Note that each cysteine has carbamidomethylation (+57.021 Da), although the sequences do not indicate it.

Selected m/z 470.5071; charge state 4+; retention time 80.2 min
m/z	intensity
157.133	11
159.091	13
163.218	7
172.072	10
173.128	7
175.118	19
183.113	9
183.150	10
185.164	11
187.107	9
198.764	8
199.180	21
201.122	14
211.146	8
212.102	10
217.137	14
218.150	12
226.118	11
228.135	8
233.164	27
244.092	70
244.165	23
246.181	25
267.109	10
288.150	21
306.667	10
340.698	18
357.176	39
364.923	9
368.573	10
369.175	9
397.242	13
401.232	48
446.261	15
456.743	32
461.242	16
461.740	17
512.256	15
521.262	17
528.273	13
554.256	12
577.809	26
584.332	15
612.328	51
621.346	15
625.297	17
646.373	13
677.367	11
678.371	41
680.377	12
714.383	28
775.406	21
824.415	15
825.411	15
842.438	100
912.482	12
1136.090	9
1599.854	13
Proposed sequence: MRLPNLLEHESLAEVK (99%)
Precursor error: -2.1 ppm; Cleavages seen: 11 of 15; From protein: Secreted frizzled-related protein 5 (SFRP5, Q5T4F7); Protein's organism: Homo sapiens; Measured neutral mass: 1877.999 Da; Residues the ladder does not order: M1-R2, S11-L12, A13-E14, V15-K16
Assignments: 201.122 b3++ | 246.181 y2 | 288.150 b2 | 306.667 b5++ | 401.232 b3 | 446.261 y4 | 456.743 y8++ | 461.242 y12+++ | 512.256 y9-H2O++ | 521.262 y9++ | 577.809 y10++ | 584.332 a5 | 612.328 b5 | 646.373 y6 | 775.406 y7 | 912.482 y8

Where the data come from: Material from Homo sapiens was analysed. Recorded for this sample: material: retinal pigment epithelium, organelle-enriched fraction; clinical group: early AMD (Minnesota Grading System stage 2). Peptides were produced with trypsin as the protease. Instrument of acquisition: Orbitrap Fusion Lumos.